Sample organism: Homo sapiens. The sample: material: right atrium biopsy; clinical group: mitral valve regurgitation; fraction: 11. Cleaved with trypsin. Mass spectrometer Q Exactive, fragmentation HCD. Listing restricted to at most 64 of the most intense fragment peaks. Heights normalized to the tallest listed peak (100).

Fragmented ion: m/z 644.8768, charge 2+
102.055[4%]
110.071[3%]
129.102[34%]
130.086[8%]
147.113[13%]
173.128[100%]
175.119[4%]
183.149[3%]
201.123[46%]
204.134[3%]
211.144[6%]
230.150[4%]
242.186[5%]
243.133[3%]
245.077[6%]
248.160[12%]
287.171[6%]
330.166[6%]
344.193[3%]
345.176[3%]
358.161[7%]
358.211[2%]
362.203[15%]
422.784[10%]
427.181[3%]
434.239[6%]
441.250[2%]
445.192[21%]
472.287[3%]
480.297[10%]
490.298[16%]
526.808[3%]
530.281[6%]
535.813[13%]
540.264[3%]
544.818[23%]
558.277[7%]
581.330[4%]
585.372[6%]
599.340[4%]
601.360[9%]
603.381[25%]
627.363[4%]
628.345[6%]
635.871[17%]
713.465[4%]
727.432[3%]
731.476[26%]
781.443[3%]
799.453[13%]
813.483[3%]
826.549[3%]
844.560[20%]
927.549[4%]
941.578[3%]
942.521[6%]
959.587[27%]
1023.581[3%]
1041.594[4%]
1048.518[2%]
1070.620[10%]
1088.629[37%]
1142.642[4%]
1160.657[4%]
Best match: SLEDLKLKNTK
Match confidence: 99%
Modifications: none
Molecular formula: C56H101N15O19
Monoisotopic mass: 1287.7398 Da
Mass error: -0.6 ppm
Share of listed intensity explained: 89%
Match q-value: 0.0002
Observed mass: 1287.739 Da
Residues the ladder does not order: none
Assignments: 102.055 immonium E, 129.102 y1-H2O, 130.086 y1-NH3, 147.113 y1, 173.128 a2, 201.123 b2, 230.150 y2-H2O, 242.186 int(LK), 243.133 int(LE), 245.077 int(ED), 248.160 y2, 330.166 b3, 344.193 y3-H2O, 345.176 y3-NH3, 358.161 int(LED), 362.203 y3, 422.784 y7^2, 427.181 b4-H2O, 445.192 b4, 472.287 y4-H2O, 480.297 y8^2, 490.298 y4, 530.281 a5, 535.813 y9-H2O^2, 540.264 b5-H2O, 544.818 y9^2, 558.277 b5, 585.372 y5-H2O, 601.360 y10^2, 603.381 y5, 635.871 precursor-H2O^2, 713.465 y6-H2O, 731.476 y6, 781.443 b7-H2O, 799.453 b7, 826.549 y7-H2O, 844.560 y7, 927.549 b8, 941.578 y8-H2O, 959.587 y8, 1023.581 b9-H2O, 1041.594 b9, 1070.620 y9-H2O, 1088.629 y9, 1142.642 b10